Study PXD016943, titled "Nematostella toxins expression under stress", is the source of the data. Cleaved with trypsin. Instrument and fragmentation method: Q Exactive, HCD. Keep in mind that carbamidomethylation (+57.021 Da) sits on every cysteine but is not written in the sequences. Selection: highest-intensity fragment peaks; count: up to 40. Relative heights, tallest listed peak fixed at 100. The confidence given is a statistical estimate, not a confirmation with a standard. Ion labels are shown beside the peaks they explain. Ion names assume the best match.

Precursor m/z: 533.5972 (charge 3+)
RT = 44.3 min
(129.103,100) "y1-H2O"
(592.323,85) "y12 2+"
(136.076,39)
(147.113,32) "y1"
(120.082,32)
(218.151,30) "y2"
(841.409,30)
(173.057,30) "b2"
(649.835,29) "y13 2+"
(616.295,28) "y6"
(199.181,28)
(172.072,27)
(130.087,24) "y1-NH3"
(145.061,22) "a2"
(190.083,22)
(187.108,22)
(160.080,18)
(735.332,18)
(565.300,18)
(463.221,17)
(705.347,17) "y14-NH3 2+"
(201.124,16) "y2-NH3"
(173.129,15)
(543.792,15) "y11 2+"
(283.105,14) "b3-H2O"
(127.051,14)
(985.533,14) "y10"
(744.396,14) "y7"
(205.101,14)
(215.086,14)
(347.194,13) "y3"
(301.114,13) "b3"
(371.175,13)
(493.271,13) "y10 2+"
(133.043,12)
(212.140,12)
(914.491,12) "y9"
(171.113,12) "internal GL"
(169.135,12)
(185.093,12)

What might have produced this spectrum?
DGQDPTAGLKGPDEAK (very high, 99%)